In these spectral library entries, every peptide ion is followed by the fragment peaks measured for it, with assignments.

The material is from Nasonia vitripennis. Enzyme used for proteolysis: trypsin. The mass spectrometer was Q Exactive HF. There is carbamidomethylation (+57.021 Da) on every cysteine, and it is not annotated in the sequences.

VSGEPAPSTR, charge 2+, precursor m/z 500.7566
70.066 4 [imm. P]
72.081 30 [imm. V]
84.081 5
86.097 3
102.055 5 [imm. E]
110.071 3
129.102 10
141.102 5
145.060 5 [internal SG]
147.113 3
159.076 3 [internal GE-CO]
159.113 20 [a2]
169.097 8 [b2-H2O]
175.119 6 [y1]
187.071 11 [internal GE]
187.107 25 [b2]
226.118 18 [b3-H2O]
229.118 2
230.629 2
237.134 8
244.129 7 [b3]
246.108 2
274.103 15 [internal SGE]
302.503 1
314.674 17 [y6++]
327.163 2
345.177 13 [a4]
350.220 4
355.160 2 [b4-H2O]
373.171 11 [b4]
443.226 3 [y4-NH3]
460.251 18 [y4]
531.290 4 [y5]
611.316 3 [y6-NH3]
628.340 100 [y6]
653.300 9
757.381 2 [y7]
766.382 5
814.405 14 [y8]
901.432 8 [y9]
Assignment confidence: 0.99

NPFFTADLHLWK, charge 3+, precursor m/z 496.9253
110.071 28 [imm. H]
120.081 100 [imm. F]
129.102 26 [y1-H2O]
130.086 17 [y1-NH3]
145.097 11
147.113 25 [y1]
176.107 13
184.108 11 [a2]
195.076 12 [b2-NH3]
201.123 15
217.133 23 [internal PF-CO]
221.128 22 [internal FT-CO]
227.119 16
245.128 14 [internal PF]
249.123 11 [internal FT]
251.150 16 [internal LH]
255.112 65
267.148 25 [internal FF-CO]
283.107 23
292.171 23 [y4++]
295.144 9 [internal FF]
325.117 14
333.191 27 [y2]
342.144 13 [b3-NH3]
348.712 38 [y5++]
359.170 9 [b3]
441.743 12 [y7++]
446.275 22 [y3]
477.248 12
485.575 14
492.268 27 [y8++]
522.295 10
550.299 9
565.803 18 [y9++]
583.333 18 [y4]
651.348 11
696.420 13 [y5]
811.444 25 [y6]
882.483 32 [y7]
983.530 23 [y8]
Assignment confidence: 0.99

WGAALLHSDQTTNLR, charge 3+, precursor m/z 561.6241
120.081 46
129.102 53
130.065 23
130.086 18
132.080 23
136.075 76
147.112 34
157.133 19
159.091 76 [imm. W]
170.060 100
175.119 28 [y1]
199.180 21
200.104 18 [internal GAA]
200.139 16
227.081 20
234.123 35
243.108 18
244.110 20 [b2]
244.165 32
262.118 15
270.217 15
536.260 34 [y9++]
555.944 17 [parent-NH3+++]
556.289 21
579.329 18
602.380 15
624.445 21
732.402 24 [y6]
748.892 36 [y14++]
749.396 36 [b7]
764.440 15
765.441 26
790.383 23
838.420 28
847.431 23 [y7]
861.419 38
896.404 15
934.456 62 [y8]
1071.513 41 [y9]
1184.595 15 [y10]
Assignment confidence: 0.99

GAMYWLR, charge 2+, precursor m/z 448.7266
70.066 7
72.081 7
84.081 4
86.097 100 [imm. L/I]
101.071 29 [a2]
104.053 81 [imm. M]
120.081 8
129.066 14 [b2]
129.102 9
136.076 11 [imm. Y]
147.112 5
159.091 4 [imm. W]
175.092 4
175.119 18 [y1]
199.180 49
215.085 7
227.103 3
227.175 18
260.106 7 [b3]
267.116 18 [internal MY-CO]
271.177 5 [y2-NH3]
288.203 10 [y2]
295.111 4 [internal MY]
298.139 4
340.185 6
350.151 3 [internal YW]
373.281 5
383.228 3
402.235 3
411.222 6
442.279 4
453.270 3
474.282 46 [y3]
496.313 4
524.307 5
599.378 11
637.345 49 [y4]
670.411 27
768.387 13 [y5]
783.494 4
Assignment confidence: 0.99